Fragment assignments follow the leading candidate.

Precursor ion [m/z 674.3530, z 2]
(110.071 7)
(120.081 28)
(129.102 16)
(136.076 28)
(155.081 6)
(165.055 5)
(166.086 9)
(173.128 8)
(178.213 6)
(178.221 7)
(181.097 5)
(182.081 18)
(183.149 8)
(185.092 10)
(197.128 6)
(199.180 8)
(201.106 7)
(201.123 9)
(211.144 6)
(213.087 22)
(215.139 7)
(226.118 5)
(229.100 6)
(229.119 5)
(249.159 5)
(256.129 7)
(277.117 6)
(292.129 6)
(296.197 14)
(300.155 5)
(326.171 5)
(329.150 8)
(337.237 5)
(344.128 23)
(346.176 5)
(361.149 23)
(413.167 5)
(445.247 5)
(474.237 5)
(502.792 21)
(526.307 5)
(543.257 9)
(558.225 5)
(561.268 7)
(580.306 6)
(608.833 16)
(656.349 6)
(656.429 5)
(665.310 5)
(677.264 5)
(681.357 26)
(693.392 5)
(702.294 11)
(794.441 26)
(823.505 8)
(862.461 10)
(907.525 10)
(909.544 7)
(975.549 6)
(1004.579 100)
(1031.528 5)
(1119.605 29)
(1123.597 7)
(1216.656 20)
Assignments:
- 182.081: y_1
- 580.306: y_4
- 681.357: y_5
- 794.441: y_6
- 907.525: y_7
- 1004.579: y_8
- 502.792: y_8(2+)
- 1119.605: y_9
- 1216.656: y_10
- 608.833: y_10(2+)
- 229.100: b_2
- 344.128: b_3
- 201.106: a_2
- 183.149: internal PL-CO
- 185.092: internal PD-CO
- 197.128: internal LT-H2O
- 211.144: internal PL
- 213.087: internal PD
- 215.139: internal LT
- 326.171: internal DPL
- 136.076: Imm-Y
Call: MPDPLLTRELY (confidence 0.99)
Modifications: none
Calculated monoisotopic mass: 1346.6904 Da
Share of listed intensity explained: 55%
Backbone bonds with an ion: 8 of 10
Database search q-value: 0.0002
Source protein: Rho GTPase-activating protein 6 (ARHGAP6, O43182)
Protein's organism: Homo sapiens
Measured neutral mass: 1346.691 Da
Order not shown by the fragments: R8-L10

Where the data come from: The specimen is from Homo sapiens. Recorded for this sample: extract: HLA-I bound peptides (immunoprecipitation). Enzyme field: none; sample not digested. Acquisition: HCD on Orbitrap Fusion Lumos.